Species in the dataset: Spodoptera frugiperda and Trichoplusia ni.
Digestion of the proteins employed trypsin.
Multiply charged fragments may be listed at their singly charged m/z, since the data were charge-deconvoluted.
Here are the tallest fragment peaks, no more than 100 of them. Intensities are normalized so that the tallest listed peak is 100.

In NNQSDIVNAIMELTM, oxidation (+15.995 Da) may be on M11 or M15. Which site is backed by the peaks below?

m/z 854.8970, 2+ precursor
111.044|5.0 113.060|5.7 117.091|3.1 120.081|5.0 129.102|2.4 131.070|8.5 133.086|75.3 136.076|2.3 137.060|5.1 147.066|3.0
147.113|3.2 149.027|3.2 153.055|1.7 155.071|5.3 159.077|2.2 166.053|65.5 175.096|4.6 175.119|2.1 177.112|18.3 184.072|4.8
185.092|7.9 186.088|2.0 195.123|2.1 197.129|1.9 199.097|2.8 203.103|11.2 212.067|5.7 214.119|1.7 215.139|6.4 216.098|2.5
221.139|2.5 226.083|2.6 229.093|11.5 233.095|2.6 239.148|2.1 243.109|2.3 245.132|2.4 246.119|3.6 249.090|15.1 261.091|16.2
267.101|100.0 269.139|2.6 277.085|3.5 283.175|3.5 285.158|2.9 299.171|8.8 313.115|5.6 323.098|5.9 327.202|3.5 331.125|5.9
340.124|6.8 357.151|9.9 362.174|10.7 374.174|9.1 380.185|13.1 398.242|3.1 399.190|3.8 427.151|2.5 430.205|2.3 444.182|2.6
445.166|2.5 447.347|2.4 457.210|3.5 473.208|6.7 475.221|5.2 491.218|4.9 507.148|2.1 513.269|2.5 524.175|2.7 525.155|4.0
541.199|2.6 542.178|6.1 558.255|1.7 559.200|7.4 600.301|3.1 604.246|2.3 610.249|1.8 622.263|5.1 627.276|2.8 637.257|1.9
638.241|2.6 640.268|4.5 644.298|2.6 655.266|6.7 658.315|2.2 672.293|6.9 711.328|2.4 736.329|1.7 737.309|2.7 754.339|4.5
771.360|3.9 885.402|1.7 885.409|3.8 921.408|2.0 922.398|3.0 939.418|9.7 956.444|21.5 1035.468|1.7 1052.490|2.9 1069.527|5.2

The site is M15, that is, NNQSDIVNAIMELTM[Oxidation]. Supporting ion data: y1 at 166.053, y2 at 267.101 and y3 at 380.185. Fit: M15, not M11.

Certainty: 0.99
Annotated peaks:
m/z 267.101: y2
m/z 166.053: y1
m/z 956.444: b9
m/z 261.091: ME internal
m/z 249.090: y2-H2O
m/z 380.185: y3
m/z 229.093: b2
m/z 203.103: y2-CH4SO
m/z 362.174: y3-H2O
m/z 357.151: b3
m/z 939.418: b9-NH3
m/z 374.174: IME internal
m/z 299.171: NAI internal
m/z 672.293: b6
m/z 340.124: b3-NH3
m/z 655.266: b6-NH3
m/z 215.139: LT internal
m/z 331.125: QSD internal
m/z 212.067: b2-NH3
m/z 313.115: QSD-H2O internal
m/z 1069.527: b10
m/z 475.221: MELT internal
m/z 622.263: y5-H2O
m/z 491.218: y4-H2O
m/z 754.339: b7-NH3
m/z 640.268: y5
m/z 771.360: b7
m/z 885.409: b8
m/z 327.202: IVN internal
m/z 398.242: IVNA internal
m/z 285.158: VNA internal
m/z 444.182: b4
m/z 541.199: b5-H2O
m/z 233.095: ME-CO internal
m/z 644.298: a6
m/z 445.166: NQSD internal
m/z 216.098: QS internal
m/z 245.132: IM internal
m/z 243.109: NQ internal
m/z 186.088: NA internal
m/z 921.408: y8-NH3
m/z 197.129: LT-H2O internal
m/z 214.119: VN internal